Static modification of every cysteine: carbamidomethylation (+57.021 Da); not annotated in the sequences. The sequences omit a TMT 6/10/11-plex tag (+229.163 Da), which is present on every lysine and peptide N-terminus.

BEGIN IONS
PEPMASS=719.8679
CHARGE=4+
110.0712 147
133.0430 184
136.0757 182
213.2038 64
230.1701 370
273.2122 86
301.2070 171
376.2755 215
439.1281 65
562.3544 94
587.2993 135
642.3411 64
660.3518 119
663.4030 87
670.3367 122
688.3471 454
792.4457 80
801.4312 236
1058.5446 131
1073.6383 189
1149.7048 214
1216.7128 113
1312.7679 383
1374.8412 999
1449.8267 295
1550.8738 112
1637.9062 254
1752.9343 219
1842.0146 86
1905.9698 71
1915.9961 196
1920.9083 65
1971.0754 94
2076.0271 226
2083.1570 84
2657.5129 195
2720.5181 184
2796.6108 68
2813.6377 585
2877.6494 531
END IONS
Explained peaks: y1 +K 376.2755, y2 +W 562.3544, y3 +T 663.4030, y4 +E 792.4457, y5 +K 1149.7048, y6 +Y 1312.7679, y7 +H 1449.8267, y8 +T 1550.8738, y9 +S 1637.9062, y10 +D 1752.9343, y11 +Y 1915.9961, y12 +C 2076.0271, b4 587.2993, b5 +T 688.3471, b6 +I 801.4312, b5-H2O 670.3367, a5 660.3518, internal CYD 439.1281, imm H 110.0712, imm C(cam) 133.0430, imm Y 136.0757, intact tag 230.1701
Best hit: NADGTICYDSTHYKETWK (very high)
Modifications: only the fixed ones | Chemical formula: C119[13C]12H197N28[15N]3O39S | Calculated monoisotopic mass: 2875.4419 Da | Precursor error: +0.2 ppm | Matched intensity: 54% | Backbone bonds with an ion: 14 of 17 | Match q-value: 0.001 | Protein match: Aldo-keto reductase family 1 member A1 (AKR1A1, P14550) | Order not fixed by the main ion series: N1-G4

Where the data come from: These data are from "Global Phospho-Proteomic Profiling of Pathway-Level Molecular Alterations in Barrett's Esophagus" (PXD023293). Taxonomy: Homo sapiens. Enzyme: trypsin. The mass spectrometer used for acquisition was Q Exactive HF-X. These are deconvoluted peaks, so an ion of higher charge, the precursor included, can appear at its 1+ m/z.